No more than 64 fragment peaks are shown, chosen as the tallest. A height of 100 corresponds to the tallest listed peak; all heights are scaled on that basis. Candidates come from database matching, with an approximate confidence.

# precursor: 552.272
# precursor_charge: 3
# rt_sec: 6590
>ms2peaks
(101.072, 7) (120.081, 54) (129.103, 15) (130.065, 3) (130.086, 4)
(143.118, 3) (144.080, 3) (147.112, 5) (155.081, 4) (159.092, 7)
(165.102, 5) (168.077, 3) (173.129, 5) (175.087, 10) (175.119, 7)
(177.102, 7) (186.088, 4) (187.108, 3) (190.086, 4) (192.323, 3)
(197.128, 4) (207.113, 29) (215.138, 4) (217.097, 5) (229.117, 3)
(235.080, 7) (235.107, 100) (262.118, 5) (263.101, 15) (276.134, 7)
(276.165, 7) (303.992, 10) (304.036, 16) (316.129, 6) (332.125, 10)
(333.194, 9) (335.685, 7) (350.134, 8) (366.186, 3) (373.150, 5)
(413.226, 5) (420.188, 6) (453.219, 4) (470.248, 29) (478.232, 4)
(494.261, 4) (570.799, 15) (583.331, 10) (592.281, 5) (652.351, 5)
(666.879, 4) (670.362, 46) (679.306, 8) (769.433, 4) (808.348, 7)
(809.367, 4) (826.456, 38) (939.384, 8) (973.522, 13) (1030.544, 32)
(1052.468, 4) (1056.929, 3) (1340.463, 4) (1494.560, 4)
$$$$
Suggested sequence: DFSFQGFGVSIGHTR
Assignment confidence: almost certain, 99%
Mods: none
Backbone bonds with an ion: 12 of 14
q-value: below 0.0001
Measured neutral mass: 1653.794 Da
Order not fixed by the main ion series: D1-F2, F4-Q5
Matched peaks:
101.072	imm. Q
120.081	imm. F
175.119	y1+
186.088	internal-QG
187.108	internal-VS
207.113	y3++
235.107	a2+
262.118	internal-GFG
263.101	b2+
276.134	internal-FQ
276.165	y2+
332.125	b3-H2O+
335.685	y6++
350.134	b3+
413.226	y3+
420.188	internal-SFQG
453.219	y4-NH3+
470.248	y4+
570.799	y11-H2O++
583.331	y5+
652.351	y6-H2O+
670.362	y6+
769.433	y7+
826.456	y8+
973.522	y9+
1030.544	y10+

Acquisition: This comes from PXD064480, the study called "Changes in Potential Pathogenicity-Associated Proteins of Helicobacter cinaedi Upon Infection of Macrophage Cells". The sample was sourced from Helicobacter cinaedi CCUG 18818 = ATCC BAA-847. Conditions of this sample: strain: ATCC BAA-847. Digestion was done with trypsin. The spectra were recorded on Q Exactive HF.